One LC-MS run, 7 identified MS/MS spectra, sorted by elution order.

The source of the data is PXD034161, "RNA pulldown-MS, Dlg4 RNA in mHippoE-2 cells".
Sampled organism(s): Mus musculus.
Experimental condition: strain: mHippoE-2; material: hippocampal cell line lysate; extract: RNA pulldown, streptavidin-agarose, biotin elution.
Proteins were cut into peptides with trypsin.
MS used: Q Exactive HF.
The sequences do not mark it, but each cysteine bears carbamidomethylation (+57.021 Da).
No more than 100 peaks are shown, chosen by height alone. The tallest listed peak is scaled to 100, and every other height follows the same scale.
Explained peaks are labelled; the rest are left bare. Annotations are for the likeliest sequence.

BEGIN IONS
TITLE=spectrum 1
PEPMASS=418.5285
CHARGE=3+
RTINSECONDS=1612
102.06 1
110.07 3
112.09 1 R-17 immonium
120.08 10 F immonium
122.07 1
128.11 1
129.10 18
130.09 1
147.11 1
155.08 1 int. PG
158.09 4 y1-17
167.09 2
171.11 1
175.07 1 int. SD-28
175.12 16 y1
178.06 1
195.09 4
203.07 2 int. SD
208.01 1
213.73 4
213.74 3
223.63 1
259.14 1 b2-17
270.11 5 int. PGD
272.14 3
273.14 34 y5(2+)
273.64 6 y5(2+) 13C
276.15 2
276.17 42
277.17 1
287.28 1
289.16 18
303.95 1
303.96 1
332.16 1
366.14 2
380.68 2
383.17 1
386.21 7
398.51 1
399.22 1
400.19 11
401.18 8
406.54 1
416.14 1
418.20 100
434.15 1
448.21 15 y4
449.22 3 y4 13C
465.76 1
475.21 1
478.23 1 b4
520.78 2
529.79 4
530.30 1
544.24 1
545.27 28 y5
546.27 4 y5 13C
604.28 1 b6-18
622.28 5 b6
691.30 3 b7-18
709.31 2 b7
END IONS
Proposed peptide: FKSDSGSPGDTR
Conf.: 98%
Runners-up: -

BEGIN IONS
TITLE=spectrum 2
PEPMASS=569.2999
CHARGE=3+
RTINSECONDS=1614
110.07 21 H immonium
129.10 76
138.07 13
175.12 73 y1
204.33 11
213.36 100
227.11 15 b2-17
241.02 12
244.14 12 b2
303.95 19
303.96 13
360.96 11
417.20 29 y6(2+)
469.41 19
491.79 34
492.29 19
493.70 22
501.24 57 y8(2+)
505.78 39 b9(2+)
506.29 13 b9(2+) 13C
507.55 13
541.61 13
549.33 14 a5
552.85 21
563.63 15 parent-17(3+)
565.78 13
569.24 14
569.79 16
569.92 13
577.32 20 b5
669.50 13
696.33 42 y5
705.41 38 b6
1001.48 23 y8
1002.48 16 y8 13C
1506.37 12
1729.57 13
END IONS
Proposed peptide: SRPHVKPAHYDKDR
Conf.: 90%
Runners-up: -

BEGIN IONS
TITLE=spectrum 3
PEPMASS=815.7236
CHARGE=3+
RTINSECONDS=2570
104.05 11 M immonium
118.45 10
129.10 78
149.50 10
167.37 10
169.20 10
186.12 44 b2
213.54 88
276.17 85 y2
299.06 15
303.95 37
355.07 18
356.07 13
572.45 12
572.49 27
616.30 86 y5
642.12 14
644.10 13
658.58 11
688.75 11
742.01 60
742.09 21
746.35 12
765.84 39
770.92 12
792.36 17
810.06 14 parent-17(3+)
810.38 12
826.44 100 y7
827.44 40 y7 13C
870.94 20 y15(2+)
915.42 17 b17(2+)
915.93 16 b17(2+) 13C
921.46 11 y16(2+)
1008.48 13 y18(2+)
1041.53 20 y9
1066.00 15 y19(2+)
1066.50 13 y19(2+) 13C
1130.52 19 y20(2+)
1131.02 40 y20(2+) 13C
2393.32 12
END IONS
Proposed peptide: GKEDSSTPVMKDENTPIPQDTR
Conf.: 90%
Runners-up: -

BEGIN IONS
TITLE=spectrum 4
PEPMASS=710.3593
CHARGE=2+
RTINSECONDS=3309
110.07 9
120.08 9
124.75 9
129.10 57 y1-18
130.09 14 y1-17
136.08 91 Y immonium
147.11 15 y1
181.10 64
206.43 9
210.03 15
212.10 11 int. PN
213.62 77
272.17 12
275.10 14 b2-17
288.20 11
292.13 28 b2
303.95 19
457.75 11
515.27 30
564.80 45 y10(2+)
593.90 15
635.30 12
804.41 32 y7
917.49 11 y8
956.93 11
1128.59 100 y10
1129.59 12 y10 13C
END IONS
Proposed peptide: YQPNIDVQDSIK
Conf.: 90%
Runners-up: -

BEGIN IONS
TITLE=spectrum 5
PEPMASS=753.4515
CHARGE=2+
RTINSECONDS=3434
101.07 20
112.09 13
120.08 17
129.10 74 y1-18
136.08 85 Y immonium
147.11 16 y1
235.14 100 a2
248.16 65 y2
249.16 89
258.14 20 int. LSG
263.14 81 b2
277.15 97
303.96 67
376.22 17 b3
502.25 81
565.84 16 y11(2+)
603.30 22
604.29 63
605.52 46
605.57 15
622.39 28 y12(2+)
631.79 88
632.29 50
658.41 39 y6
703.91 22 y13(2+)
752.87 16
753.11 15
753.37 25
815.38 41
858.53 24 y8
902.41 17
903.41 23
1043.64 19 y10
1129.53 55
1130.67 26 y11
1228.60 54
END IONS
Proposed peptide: VYLSGKTVPLTVTK
Conf.: 99%
Runners-up: -

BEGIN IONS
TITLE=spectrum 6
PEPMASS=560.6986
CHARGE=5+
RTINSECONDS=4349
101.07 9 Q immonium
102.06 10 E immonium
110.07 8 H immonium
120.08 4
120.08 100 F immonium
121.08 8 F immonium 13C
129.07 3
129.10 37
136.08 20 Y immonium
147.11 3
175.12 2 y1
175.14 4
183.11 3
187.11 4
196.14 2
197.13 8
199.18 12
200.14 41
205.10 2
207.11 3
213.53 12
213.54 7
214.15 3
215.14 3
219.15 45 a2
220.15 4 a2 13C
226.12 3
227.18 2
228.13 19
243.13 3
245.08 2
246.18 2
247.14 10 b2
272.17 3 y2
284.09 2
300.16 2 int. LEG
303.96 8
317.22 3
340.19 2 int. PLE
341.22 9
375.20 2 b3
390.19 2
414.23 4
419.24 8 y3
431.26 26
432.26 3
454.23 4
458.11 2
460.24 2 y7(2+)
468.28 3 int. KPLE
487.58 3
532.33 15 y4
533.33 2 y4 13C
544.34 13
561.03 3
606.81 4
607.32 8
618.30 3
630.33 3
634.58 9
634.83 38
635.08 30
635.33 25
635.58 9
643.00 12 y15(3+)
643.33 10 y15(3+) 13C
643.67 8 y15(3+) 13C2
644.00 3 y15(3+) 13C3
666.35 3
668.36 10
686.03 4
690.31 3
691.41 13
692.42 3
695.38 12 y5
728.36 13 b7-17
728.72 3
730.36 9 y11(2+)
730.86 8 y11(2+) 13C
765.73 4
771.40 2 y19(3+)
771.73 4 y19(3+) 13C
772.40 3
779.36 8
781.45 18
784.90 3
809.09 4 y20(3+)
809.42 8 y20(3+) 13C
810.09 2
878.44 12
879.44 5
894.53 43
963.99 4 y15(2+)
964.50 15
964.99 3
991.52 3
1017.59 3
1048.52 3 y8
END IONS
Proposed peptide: FVQLEGAKPLEKPQWESHYLFPR
Conf.: 99%
Runners-up: -
Looks chimeric with: NILLTIGSYK (2+), giving y1 = 147.11; b2 = 228.13; b3 = 341.22; y4 = 454.23; y6 = 668.36; y7 = 781.45; y8 = 894.53

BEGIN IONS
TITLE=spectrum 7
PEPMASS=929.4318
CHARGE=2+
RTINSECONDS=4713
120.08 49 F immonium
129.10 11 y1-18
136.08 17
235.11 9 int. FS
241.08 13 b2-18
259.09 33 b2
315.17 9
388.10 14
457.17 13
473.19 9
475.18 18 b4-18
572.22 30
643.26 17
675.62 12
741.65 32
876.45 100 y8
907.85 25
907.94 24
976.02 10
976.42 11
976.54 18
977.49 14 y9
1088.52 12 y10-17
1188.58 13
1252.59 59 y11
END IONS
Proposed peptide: EEFSIM[Oxidation]QTPAGELFDK
Conf.: 90%
Runners-up: -